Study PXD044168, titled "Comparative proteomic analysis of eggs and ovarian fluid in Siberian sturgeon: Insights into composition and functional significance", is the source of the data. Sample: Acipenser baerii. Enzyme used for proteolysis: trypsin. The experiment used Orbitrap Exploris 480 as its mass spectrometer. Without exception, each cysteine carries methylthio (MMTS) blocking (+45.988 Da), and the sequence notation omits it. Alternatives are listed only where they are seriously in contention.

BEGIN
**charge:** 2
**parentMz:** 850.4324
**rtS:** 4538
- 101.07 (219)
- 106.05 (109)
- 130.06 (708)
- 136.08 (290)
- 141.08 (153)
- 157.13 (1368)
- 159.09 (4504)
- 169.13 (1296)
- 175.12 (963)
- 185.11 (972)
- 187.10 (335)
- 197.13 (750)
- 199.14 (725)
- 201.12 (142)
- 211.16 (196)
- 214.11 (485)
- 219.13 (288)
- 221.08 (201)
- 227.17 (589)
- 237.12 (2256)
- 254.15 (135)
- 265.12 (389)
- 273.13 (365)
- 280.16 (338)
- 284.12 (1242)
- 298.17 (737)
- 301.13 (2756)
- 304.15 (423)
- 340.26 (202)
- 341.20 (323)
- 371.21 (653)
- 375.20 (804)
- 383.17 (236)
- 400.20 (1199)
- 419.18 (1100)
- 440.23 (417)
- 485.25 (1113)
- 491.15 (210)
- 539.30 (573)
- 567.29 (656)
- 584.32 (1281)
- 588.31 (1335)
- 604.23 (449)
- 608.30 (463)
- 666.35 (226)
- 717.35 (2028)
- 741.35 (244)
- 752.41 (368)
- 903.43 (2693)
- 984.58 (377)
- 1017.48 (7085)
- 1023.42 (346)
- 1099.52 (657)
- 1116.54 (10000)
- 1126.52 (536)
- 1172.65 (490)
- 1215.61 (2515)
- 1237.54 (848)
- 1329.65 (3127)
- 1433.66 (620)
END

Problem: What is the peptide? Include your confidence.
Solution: AIWNVVNWENVAER (prob. 0.99)

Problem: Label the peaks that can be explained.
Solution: 159.09: imm W, 175.12: y1+, 273.13: internal WN-CO, 301.13: internal WN, 371.21: b3+, 375.20: y3+, 400.20: internal WNV, 485.25: b4+, 567.29: b5-NH3+, 584.32: b5+, 588.31: y5+, 608.30: y10++, 666.35: b6-NH3+, 717.35: y6+, 903.43: y7+, 1017.48: y8+, 1099.52: y9-NH3+, 1116.54: y9+, 1215.61: y10+, 1329.65: y11+

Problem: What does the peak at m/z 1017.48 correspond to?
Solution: m/z 1017.48, ion y8+, the last 8 residues (NWENVAER), charge 1+.